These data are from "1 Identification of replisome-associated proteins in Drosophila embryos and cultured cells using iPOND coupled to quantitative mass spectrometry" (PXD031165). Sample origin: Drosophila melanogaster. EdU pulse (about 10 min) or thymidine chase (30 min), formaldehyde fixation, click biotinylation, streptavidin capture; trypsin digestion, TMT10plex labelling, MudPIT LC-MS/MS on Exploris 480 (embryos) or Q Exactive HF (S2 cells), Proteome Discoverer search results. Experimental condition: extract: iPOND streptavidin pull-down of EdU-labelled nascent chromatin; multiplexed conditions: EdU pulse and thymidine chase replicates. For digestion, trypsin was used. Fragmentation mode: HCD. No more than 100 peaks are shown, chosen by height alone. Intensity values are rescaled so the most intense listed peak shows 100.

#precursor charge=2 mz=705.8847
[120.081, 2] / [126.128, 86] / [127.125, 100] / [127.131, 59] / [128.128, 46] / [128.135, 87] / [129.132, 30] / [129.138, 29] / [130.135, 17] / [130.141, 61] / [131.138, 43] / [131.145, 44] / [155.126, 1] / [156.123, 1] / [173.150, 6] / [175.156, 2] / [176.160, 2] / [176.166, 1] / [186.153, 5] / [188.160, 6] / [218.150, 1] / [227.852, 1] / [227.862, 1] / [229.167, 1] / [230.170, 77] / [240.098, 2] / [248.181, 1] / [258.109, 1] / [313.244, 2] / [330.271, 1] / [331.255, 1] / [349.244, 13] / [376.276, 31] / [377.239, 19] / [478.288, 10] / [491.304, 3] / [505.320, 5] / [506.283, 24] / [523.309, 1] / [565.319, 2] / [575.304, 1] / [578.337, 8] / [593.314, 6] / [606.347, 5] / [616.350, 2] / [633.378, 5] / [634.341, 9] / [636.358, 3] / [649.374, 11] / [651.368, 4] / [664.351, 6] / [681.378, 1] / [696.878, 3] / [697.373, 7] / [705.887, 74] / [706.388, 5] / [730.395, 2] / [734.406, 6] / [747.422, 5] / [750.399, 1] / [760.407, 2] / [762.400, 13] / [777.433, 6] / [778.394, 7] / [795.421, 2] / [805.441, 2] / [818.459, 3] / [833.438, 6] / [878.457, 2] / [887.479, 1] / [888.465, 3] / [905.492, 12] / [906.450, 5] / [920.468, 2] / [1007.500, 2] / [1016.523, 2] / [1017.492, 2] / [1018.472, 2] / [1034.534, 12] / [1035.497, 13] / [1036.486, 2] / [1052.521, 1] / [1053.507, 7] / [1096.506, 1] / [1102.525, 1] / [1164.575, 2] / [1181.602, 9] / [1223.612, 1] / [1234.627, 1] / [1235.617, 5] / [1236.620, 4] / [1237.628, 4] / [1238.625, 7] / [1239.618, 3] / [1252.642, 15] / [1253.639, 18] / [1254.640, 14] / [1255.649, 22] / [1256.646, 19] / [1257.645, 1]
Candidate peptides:
1. [TMT6plex]-FEQQASDK[TMT6plex] - 99%
PTMs: a TMT 6/10/11-plex tag on the N-terminus and a TMT 6/10/11-plex tag on K8
Bonds covered: 7 of 7
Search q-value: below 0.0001
Measured neutral mass: 1409.755 Da
Fragment assignments:
F immonium	120.081
reporter ion	126.128
reporter ion	127.125
reporter ion	127.131
reporter ion	128.128
reporter ion	128.135
reporter ion	129.132
reporter ion	129.138
reporter ion	130.135
reporter ion	130.141
reporter ion	131.138
reporter ion	131.145
cleaved tag	230.170
EQ-H2O internal	240.098
EQ internal	258.109
a1	349.244
y1	376.276
b1	377.239
a2	478.288
y2	491.304
b2	506.283
y3	578.337
a3	606.347
b3	634.341
y4	649.374
precursor-H2O++	696.878
precursor-NH3++	697.373
precursor++	705.887
precursor++ 13C	706.388
a4	734.406
y5-NH3	760.407
b4	762.400
y5	777.433
a5	805.441
b5	833.438
y6-H2O	887.479
y6-NH3	888.465
y6	905.492
b6	920.468
a7	1007.500
y7-H2O	1016.523
b7-H2O	1017.492
b7-NH3	1018.472
y7	1034.534
b7	1035.497